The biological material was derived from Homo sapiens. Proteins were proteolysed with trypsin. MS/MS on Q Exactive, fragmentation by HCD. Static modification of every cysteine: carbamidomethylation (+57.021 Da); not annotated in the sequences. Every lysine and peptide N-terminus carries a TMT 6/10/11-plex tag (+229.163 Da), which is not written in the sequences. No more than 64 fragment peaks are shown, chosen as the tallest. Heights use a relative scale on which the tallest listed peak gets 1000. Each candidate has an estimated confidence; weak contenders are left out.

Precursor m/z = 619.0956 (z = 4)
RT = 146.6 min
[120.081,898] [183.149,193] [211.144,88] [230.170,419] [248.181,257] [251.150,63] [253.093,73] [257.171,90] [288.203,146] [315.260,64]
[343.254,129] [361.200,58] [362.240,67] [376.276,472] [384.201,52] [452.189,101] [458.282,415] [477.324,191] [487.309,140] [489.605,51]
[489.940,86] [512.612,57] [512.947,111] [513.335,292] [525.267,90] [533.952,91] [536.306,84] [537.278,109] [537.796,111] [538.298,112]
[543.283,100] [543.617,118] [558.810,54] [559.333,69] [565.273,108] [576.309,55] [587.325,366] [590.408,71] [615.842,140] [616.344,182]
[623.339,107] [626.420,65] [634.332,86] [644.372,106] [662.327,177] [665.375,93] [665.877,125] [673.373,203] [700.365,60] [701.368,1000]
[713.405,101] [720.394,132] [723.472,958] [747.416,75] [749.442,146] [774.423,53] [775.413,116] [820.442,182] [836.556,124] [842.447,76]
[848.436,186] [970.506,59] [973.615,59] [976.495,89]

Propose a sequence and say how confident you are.
LDENFQPIAQDHLPLHK
Probability: 99%

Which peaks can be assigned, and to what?
imm F = 120.081; int(PI-CO) = 183.149; int(PI) = 211.144; intact tag = 230.170; int(HL) = 251.150; int(DH) = 253.093; y2++ = 257.171; a1+ = 315.260; b1+ = 343.254; y4++ = 362.240; y1+ = 376.276; int(AQDH) = 452.189; b2+ = 458.282; y6++ = 487.309; y2+ = 513.335; int(PIAQD) = 525.267; y7-NH3++ = 536.306; a3+ = 559.333; b3+ = 587.325; y3+ = 626.420; y9++ = 644.372; int(PIAQDH) = 662.327; a4+ = 673.373; b4+ = 701.368; y4+ = 723.472; y11++ = 749.442; a5+ = 820.442; y5+ = 836.556; b5+ = 848.436; y6+ = 973.615; b6+ = 976.495

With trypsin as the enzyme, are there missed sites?
None present.

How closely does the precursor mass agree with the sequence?
The calculated m/z comes out at 619.0955, for an error of +0.1 ppm.

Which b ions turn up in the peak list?
b1, b2, b3, b4, b5 and b6.